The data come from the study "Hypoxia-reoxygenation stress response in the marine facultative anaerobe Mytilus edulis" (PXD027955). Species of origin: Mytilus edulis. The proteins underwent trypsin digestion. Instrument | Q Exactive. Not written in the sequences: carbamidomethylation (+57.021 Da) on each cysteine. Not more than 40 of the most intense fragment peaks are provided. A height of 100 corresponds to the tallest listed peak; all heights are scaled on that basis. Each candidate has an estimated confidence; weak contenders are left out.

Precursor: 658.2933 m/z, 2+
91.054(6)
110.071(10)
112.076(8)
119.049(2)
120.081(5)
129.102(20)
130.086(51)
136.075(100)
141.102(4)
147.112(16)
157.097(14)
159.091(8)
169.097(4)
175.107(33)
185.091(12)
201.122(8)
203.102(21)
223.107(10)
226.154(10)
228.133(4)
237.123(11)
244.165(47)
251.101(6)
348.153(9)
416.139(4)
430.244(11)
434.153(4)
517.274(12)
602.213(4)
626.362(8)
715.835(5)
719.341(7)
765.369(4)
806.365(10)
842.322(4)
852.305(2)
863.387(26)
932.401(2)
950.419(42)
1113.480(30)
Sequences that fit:
#1 TTYSGSSDSWPK (99%)
PTMs: none; Chemical formula: C57H82N14O22; Calculated monoisotopic mass: 1314.5728 Da; Precursor error: -0.6 ppm; Bond coverage: 8 of 11; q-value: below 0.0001; Protein: Apextrin C-terminal domain-containing protein (MEDL_28663, A0A8S3S6U3); Species: Mytilus edulis; Observed mass: 1314.572 Da; Residues the ladder does not order: S6-D8
Assignments: 147.11 is y1, 244.17 is y2, 430.24 is y3, 517.27 is y4, 806.37 is y7, 863.39 is y8, 950.42 is y9, 1113.48 is y10, 203.10 is b2, 129.10 is y1-18, 130.09 is y1-17, 226.15 is y2-18, 932.40 is y9-18, 185.09 is b2-18, 348.15 is b3-18, 175.11 is a2, 223.11 is int(YS-28), 251.10 is int(YS), 136.08 is imm Y, 159.09 is imm W